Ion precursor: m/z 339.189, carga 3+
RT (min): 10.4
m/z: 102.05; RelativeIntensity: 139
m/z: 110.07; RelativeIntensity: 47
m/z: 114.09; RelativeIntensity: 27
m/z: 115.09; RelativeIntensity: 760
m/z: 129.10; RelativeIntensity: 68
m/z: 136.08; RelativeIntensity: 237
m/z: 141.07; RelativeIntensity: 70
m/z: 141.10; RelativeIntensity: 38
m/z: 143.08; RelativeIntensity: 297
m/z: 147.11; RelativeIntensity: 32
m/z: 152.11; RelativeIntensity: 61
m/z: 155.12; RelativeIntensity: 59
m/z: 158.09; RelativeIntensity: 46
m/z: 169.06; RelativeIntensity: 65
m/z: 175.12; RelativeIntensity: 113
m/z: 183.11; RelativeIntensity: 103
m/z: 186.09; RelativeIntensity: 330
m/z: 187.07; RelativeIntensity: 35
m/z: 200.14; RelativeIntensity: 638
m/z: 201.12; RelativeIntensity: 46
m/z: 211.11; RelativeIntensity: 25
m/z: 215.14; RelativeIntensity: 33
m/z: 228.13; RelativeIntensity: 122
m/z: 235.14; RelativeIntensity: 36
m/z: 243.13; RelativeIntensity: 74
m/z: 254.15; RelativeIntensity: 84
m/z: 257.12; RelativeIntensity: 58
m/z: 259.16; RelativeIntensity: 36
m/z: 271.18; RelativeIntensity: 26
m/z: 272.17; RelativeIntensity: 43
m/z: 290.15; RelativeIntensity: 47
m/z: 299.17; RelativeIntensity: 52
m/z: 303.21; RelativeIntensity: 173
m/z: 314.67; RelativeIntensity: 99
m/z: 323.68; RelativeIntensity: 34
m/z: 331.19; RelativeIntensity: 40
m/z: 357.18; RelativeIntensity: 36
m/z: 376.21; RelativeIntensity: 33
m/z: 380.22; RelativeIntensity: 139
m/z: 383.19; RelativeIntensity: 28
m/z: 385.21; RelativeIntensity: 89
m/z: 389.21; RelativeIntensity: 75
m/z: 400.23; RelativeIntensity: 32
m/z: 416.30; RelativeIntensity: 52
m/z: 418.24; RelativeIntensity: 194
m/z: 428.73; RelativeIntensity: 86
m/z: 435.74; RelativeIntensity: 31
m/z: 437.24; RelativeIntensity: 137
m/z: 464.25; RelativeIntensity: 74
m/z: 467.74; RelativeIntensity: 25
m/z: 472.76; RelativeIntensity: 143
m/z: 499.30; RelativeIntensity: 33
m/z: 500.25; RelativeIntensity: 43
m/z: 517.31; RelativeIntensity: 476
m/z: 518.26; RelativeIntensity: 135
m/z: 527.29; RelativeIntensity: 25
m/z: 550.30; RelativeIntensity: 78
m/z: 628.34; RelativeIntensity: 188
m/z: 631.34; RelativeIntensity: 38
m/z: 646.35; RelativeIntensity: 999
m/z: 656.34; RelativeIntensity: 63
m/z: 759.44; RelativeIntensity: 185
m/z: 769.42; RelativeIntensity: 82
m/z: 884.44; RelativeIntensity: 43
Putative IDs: {"AANIEVDRK": "very high"}
Formula: C42H74N14O15
Calculated mass: 1014.5458 Da
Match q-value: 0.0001
Protein: Large ribosomal subunit protein bL20 (rplT, A0A126YFK8)
Residues: 85-93
Protein's organism: Streptomyces albidoflavus
Observed mass: 1014.545 Da
Annotation:
mz,ion
147.11,y1
303.21,y2
152.11,y2++
418.24,y3
517.31,y4
259.16,y4++
646.35,y5
323.68,y5++
759.44,y6
380.22,y6++
437.24,y7++
472.76,y8++
143.08,b2
257.12,b3
129.10,y1-H2O
400.23,y3-H2O
499.30,y4-H2O
628.34,y5-H2O
314.67,y5-H2O++
428.73,y7-NH3++
464.25,y8-NH3++
115.09,a2
158.09,internal AN-CO
186.09,internal AN
200.14,internal NI-CO
215.14,internal IE-CO
228.13,internal NI
243.13,internal IE
299.17,internal ANI
357.18,internal NIE
500.25,internal EVDR
102.05,imm E

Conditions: The sample was digested using trypsin. Acquisition: HCD on Orbitrap Exploris 480.